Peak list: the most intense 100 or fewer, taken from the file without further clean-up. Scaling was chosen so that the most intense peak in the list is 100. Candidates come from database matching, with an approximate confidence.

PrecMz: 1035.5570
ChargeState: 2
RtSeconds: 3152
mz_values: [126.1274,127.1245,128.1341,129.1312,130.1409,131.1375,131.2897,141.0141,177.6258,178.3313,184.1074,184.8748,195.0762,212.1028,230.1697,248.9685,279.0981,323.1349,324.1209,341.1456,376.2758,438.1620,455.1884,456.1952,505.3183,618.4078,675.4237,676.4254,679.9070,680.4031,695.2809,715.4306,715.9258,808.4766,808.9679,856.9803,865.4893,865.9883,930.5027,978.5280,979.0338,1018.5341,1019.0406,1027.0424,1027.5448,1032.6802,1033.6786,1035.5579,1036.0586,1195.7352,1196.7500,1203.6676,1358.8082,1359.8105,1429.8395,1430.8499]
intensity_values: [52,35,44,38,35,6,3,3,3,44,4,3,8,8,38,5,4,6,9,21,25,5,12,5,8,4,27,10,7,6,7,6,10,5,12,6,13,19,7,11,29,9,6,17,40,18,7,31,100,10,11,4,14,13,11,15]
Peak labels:
376.2758 → y(1)+ +K[+229.1629]
505.3183 → y(2)+ +E
618.4078 → y(3)+ +L
675.4237 → y(4)+ +G
1032.6802 → y(5)+ +K[+229.1629]
1195.7352 → y(6)+ +Y
1358.8082 → y(7)+ +Y
679.9070 → y(7)++
1429.8395 → y(8)+ +A
715.4306 → y(8)++
865.4893 → y(10)++ +NW
978.5280 → y(12)++ +PE
212.1028 → b(2)+ +NP
341.1456 → b(3)+ +E
455.1884 → b(4)+ +N
856.9803 → y(10)-NH3++
195.0762 → b(2)-NH3+
323.1349 → b(3)-H2O+
324.1209 → b(3)-NH3+
438.1620 → b(4)-NH3+
695.2809 → b(6)-NH3+
184.1074 → a(2)+
1027.0424 → precursor-NH3++
1035.5579 → precursor++
230.1697 → cleaved tag
126.1274 → reporter
127.1245 → reporter
128.1341 → reporter
129.1312 → reporter
130.1409 → reporter
131.1375 → reporter
456.1952 → b(4)+ isotope
676.4254 → y(4)+ isotope
680.4031 → y(7)++ isotope
715.9258 → y(8)++ isotope
865.9883 → y(10)++ isotope
1027.5448 → precursor-NH3++ isotope
1033.6786 → y(5)+ isotope
1359.8105 → y(7)+ isotope
1430.8499 → y(8)+ isotope
Best match: NPENWAYYK[+229.1629]GLEK[+229.1629]
Posterior probability: 99%
Modified residues: a TMT 6/10/11-plex tag on K9 and a TMT 6/10/11-plex tag on K13
Calculated mass: 2069.0988 Da
Mass error: +0.3 ppm
Intensity explained: 72%
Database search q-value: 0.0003
Order not fixed by the main ion series: none

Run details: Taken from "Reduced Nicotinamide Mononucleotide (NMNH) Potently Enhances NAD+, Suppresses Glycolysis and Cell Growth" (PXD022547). The sample was sourced from Homo sapiens. Conditions of this sample: material: cultured cells. Protease: trypsin. Fragment spectra were generated by HCD and measured on Orbitrap Fusion Lumos.